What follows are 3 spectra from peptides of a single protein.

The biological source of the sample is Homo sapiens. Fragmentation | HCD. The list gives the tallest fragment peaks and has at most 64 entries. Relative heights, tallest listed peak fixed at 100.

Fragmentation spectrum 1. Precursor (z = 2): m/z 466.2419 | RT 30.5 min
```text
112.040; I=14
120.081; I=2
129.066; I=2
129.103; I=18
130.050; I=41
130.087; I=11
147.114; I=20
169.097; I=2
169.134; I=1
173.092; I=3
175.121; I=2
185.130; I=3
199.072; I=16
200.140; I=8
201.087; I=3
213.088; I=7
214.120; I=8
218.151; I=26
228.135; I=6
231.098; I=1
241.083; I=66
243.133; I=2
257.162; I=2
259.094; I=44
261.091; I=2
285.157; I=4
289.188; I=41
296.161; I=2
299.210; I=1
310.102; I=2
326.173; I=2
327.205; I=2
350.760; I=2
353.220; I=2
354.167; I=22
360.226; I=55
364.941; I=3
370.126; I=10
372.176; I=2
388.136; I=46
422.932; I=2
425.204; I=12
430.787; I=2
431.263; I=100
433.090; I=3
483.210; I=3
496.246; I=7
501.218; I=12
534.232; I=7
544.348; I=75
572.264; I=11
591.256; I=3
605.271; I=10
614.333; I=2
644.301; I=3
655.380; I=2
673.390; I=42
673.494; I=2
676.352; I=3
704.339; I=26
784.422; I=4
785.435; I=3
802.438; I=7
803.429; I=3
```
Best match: (ac)-SEELAAAAK (high, 99%)
Explained peaks: 431.263 y5; 544.348 y6; 241.083 b2-H2O; 360.226 y4; 388.136 b3; 259.094 b2; 673.390 y7; 130.050 b1; 289.188 y3; 218.151 y2; 354.167 EEL-H2O internal; 147.114 y1; 129.103 y1-H2O; 501.218 b4; 130.087 y1-NH3; 572.264 b5; 370.126 b3-H2O; 214.120 AAA internal; 200.140 y2-H2O; 802.438 y8; 285.157 AAAA internal; 784.422 y8-H2O; 483.210 b4-H2O; 185.130 LA internal; 327.205 LAAA internal; 655.380 y7-H2O; 243.133 EL internal; 372.176 EEL internal; 231.098 a2

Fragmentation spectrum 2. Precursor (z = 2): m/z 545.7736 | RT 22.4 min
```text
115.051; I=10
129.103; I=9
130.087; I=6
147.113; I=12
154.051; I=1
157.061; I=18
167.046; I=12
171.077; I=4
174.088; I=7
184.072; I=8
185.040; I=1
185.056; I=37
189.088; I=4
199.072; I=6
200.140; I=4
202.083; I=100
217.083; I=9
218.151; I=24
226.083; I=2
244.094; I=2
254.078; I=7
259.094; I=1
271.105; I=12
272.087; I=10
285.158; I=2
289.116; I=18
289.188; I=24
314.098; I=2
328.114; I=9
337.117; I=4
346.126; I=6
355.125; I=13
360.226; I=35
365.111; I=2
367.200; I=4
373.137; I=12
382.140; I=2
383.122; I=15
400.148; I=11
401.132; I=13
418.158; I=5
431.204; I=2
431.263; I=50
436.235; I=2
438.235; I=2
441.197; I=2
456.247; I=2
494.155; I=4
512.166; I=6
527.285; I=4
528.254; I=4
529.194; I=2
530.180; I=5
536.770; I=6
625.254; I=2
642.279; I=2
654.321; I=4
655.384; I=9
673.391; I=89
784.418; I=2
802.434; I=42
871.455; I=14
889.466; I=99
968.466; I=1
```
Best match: SNSEELAAAAK (high, 99%)
Explained peaks: 202.083 b2; 889.466 y9; 673.391 y7; 431.263 y5; 802.434 y8; 185.056 b2-NH3; 360.226 y4; 289.188 y3; 218.151 y2; 289.116 b3; 871.455 y9-H2O; 401.132 b4-NH3; 147.113 y1; 271.105 b3-H2O; 400.148 b4-H2O; 272.087 b3-NH3; 328.114 SEE-H2O internal; 655.384 y7-H2O; 129.103 y1-H2O; 217.083 SE internal; 184.072 b2-H2O; 174.088 a2; 536.770 p-H2O²⁺; 130.087 y1-NH3; 199.072 SE-H2O internal; 346.126 SEE internal; 530.180 b5-NH3; 418.158 b4; 200.140 y2-H2O; 189.088 SE-CO internal; 436.235 y9-H2O²⁺; 285.158 AAAA internal; 529.194 b5-H2O; 642.279 b6-H2O; 784.418 y8-H2O; 259.094 EE internal

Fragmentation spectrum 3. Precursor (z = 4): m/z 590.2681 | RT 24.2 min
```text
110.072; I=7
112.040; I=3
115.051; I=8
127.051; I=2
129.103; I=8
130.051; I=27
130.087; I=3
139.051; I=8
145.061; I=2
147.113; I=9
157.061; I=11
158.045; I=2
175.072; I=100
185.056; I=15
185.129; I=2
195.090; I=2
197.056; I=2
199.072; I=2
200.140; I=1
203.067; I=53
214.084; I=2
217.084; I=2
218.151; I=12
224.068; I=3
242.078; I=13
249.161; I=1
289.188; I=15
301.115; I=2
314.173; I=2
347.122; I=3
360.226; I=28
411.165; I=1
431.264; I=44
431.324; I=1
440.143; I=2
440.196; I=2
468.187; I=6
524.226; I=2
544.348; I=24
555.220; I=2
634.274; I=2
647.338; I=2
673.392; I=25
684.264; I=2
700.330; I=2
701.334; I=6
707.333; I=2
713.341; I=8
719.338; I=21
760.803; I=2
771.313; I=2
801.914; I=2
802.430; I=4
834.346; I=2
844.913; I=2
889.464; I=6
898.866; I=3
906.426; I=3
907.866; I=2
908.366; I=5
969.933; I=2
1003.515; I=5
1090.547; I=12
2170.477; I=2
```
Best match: DSGSEGHSSLSSHSNSEELAAAAK (high, 99%)
Explained peaks: 175.072 a2; 203.067 b2; 431.264 y5; 360.226 y4; 673.392 y7; 544.348 y6; 719.338 y22³⁺; 289.188 y3; 185.056 b2-H2O; 242.078 b3-H2O; 1090.547 y11; 218.151 y2; 147.113 y1; 129.103 y1-H2O; 110.072 imm H; 889.464 y9; 701.334 y14²⁺; 1003.515 y10; 802.430 y8; 347.122 b4; 130.087 y1-NH3; 217.084 SE internal; 844.913 y17²⁺; 314.173 ELA internal; 145.061 SG internal; 185.129 LA internal; 195.090 GH internal; 127.051 SG-H2O internal; 700.330 y21³⁺; 907.866 b18²⁺; 199.072 SE-H2O internal; 200.140 y2-H2O; 411.165 SEGH internal

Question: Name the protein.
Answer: Disabled homolog 2-interacting protein (DAB2IP, Q5VWQ8).

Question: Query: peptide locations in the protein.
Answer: DSGSEGHSSLSSHSNSEELAAAAK (848-871), SNSEELAAAAK (861-871), SEELAAAAK (863-871).

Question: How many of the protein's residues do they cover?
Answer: Coverage by residue: 24 of 1189 (2%).